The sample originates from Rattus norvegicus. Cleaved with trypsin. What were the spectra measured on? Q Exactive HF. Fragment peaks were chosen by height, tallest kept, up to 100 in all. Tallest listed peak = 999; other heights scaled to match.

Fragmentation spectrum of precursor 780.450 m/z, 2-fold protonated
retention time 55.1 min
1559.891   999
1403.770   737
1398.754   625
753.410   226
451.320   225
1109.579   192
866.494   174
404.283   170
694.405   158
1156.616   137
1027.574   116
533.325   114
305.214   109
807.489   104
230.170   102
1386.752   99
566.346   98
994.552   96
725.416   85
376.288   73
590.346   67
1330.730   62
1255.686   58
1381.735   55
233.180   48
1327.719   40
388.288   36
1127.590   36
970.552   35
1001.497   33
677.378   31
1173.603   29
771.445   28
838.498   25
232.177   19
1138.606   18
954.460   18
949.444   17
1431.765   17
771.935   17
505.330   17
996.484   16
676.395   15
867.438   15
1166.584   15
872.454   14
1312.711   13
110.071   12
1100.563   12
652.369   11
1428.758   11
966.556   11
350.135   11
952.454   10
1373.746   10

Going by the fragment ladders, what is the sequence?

From precursor m/z 780.450 and charge 2+, the neutral mass comes to 1558.885 Da.

y series, read from the C-terminus, starting from water plus a proton (19.018):
y1 451.320: +432.302 = K(+304.21)
y2 566.346: +115.026 = D
y3 694.405: +128.059 = Q
y4 807.489: +113.084 = L/I
y5 970.552: +163.063 = Y
y6 1027.574: +57.022 = G
y7 1156.616: +129.042 = E
End of the y ladder to MH+: 403.28 = V with the terminal +304.21

b-ion ladder, read starting at the N-terminus, from a single proton (1.007):
b1 404.283: +403.276 = V with the terminal +304.21
b2 533.325: +129.042 = E
b3 590.346: +57.021 = G
b4 753.410: +163.064 = Y
b5 866.494: +113.084 = L/I
b6 994.552: +128.058 = Q
b7 1109.579: +115.027 = D
The gap from the last b ion to the whole peptide (MH+, less water) is 432.30, which corresponds to K(+304.21)

The matching peptide is [+304.2071]-VEGYIQDK[+304.2071]; 1558.885 Da is its calculated mass. Caveat: nothing in these steps tells L from I.

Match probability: 0.99
Matched peaks:
tag ion	305.214
EGY internal	350.135
a1	376.288
b1	404.283
y1	451.320
a2	505.330
b2	533.325
y2	566.346
b3	590.346
y3-H2O	676.395
y3-NH3	677.378
y3	694.405
a4	725.416
b4	753.410
p-H2O++	771.445
p-NH3++	771.935
y4	807.489
a5	838.498
b5	866.494
a6	966.556
y5	970.552
b6	994.552
y6	1027.574
b7	1109.579
y7-H2O	1138.606
y7	1156.616
p	1559.891